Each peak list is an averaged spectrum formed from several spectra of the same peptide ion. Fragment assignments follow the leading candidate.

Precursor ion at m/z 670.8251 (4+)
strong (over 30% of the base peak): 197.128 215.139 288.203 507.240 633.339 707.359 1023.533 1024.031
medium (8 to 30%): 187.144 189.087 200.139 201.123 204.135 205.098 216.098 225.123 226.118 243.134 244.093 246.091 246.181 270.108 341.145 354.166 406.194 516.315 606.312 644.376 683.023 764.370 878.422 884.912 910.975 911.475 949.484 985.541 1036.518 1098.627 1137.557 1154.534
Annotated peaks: 270.11 [b(3)-H2O], 288.20 [y(2)], 341.15 [internal-PQD], 516.32 [y(4)], 644.38 [y(5)], 910.98 [y(15)++], 911.48 [y(15)++ isotope], 985.54 [y(8)], 1023.53 [y(17)++], 1024.03 [y(17)++ isotope], 1098.63 [y(9)]
Sequence: ASEN(deam)MTPQDYIGHHLNNLQLDLR, probability 90%
Molecular formula: C114H178N34O39S | Explained intensity: 30% | Bonds covered: 7 of 22 | Taxon: Escherichia coli | Residues whose order the peaks leave open: A1-T6, P7-Q8, D9-H14, N16-L18, L20-D21, L22-R23

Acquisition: Sample from Escherichia coli. Method used for fragmentation: HCD.